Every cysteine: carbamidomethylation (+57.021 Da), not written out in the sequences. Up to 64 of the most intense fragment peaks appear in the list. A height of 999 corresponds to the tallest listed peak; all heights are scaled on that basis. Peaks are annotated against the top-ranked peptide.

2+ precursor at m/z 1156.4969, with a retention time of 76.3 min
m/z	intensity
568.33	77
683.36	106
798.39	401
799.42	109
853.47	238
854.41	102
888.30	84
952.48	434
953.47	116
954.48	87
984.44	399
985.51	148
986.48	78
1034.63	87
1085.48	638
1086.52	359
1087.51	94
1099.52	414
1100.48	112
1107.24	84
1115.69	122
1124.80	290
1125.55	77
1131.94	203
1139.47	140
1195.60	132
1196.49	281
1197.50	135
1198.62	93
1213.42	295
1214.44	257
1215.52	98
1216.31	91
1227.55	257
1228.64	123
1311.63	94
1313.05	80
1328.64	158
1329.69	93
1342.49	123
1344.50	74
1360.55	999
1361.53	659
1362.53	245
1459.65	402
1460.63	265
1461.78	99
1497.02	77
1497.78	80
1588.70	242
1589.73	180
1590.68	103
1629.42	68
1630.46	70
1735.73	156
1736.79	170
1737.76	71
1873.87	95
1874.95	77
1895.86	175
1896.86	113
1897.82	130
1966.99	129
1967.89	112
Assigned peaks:
568.33  y4+
683.36  y5+
798.39  y6+
984.44  y7+
1085.48  y8+
1213.42  y9+
1360.55  y10+
1459.65  y11+
1588.70  y12+
1735.73  y13+
1895.86  y14+
1966.99  y15+
1107.24  y17++
853.47  b7+
952.48  b8+
1099.52  b9+
1227.55  b10+
1328.64  b11+
1873.87  b15+
1195.60  y9-H2O+
1196.49  y9-NH3+
1311.63  b11-NH3+
1497.78  b12-NH3+
799.42  y6+ iso1
854.41  b7+ iso1
953.47  b8+ iso1
985.51  y7+ iso1
1086.52  y8+ iso1
1100.48  b9+ iso1
1197.50  y9-NH3+ iso1
1214.44  y9+ iso1
1228.64  b10+ iso1
1329.69  b11+ iso1
1361.53  y10+ iso1
1460.63  y11+ iso1
1589.73  y12+ iso1
1736.79  y13+ iso1
1874.95  b15+ iso1
1896.86  y14+ iso1
1967.89  y15+ iso1
Assignment: VM[Oxidation]VACFEVFQTWDDEYEK
Chance of being right: 99%
Mods: oxidation on M2
Elemental formula: C104H146N22O34S2
Precursor mass error: -0.9 ppm
Share of listed intensity explained: 78%
Cleavages seen: 14 of 17
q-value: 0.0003
Taxon: Mus musculus
Precursor neutral mass: 2310.979 Da
Order not shown by the fragments: M2-V3, Y16-K18

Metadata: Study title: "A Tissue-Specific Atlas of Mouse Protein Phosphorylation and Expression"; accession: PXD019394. Organism: Mus musculus. The sample: run type: fraction series; material: brain; extract: whole proteome, in-gel tryptic digest; fraction: 1. Digestion enzyme: trypsin. Instrument: LTQ Orbitrap, CID. Expect fragment mass errors of up to 0.5 m/z.